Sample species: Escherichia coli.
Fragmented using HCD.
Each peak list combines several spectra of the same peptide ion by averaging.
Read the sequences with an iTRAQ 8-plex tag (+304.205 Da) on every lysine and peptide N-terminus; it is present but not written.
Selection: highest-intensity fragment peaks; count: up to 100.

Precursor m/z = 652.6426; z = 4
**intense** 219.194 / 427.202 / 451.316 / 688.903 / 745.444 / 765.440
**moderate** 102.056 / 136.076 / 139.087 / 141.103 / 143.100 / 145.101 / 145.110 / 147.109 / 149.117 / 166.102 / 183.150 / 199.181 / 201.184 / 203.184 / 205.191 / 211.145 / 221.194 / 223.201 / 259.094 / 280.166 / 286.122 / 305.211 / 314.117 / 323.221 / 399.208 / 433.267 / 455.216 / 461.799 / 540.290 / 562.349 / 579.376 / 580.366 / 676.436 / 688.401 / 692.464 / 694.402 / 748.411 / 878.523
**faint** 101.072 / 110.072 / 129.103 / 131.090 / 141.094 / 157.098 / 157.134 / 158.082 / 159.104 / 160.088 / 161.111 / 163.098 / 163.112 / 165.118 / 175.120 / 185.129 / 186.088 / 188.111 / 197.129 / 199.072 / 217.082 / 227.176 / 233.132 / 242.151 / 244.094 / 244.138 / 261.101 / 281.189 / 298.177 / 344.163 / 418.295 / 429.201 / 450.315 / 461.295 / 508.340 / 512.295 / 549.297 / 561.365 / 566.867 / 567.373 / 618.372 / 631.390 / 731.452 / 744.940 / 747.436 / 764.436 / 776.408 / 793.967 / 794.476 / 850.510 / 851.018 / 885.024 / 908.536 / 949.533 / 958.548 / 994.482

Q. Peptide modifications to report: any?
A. Modifications to report: none.

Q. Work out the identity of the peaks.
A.
451.32  y1
579.38  y2
692.46  y3
908.54  y5
433.27  b1
461.80  b3^2
566.87  b5^2
631.39  b6^2
688.90  b7^2
745.44  b8^2
793.97  b9^2
850.51  b10^2
958.55  b12^2
561.37  y2-H2O
562.35  y2-NH3
885.02  b11-H2O^2
949.53  b12-H2O^2
280.17  int(PLS-H2O)
298.18  int(PLS)
455.22  int(PLED)
101.07  imm(Q)
102.06  imm(E)
305.21  tag ion
567.37  b5^2+i
794.48  b9^2+i
851.02  b10^2+i

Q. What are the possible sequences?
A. QGKPLEDLPLSELQK (almost certain)

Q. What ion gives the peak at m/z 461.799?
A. m/z 461.799: b3^2, the first 3 residues (QGK), charge 2+.

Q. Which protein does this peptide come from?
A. Argininosuccinate lyase (argH, P11447), residues 398 to 412.